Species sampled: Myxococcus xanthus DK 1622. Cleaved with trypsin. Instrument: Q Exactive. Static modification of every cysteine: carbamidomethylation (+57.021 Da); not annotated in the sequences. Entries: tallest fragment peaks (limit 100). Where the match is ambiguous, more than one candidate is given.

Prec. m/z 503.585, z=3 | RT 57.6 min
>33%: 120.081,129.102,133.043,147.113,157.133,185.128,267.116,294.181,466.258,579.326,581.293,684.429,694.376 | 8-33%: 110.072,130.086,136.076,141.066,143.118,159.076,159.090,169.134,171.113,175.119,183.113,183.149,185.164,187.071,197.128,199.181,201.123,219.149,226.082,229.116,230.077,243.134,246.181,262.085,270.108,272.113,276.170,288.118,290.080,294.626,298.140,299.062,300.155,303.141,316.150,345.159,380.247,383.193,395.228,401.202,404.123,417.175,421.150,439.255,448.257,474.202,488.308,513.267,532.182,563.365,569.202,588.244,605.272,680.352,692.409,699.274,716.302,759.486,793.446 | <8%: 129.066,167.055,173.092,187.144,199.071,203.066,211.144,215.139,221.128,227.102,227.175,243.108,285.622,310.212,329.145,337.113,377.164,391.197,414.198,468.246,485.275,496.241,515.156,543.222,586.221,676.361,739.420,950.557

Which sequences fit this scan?
ALCENQVIDATFK, 99%

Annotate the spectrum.
120.081  immonium F
129.102  y(1)-H2O
130.086  y(1)-NH3
133.043  immonium C(cam)
147.113  y(1)
157.133  a(2)
185.128  b(2)
270.108  DAT-H2O internal
276.170  y(2)-H2O
288.118  DAT internal
294.181  y(2)
300.155  IDA internal
345.159  b(3)
395.228  y(3)
401.202  IDAT internal
404.123  CEN internal
448.257  y(4)-H2O
474.202  b(4)
532.182  CENQ internal
581.293  y(5)
588.244  b(5)
676.361  y(6)-H2O
694.376  y(6)
699.274  b(6)-NH3
716.302  b(6)
793.446  y(7)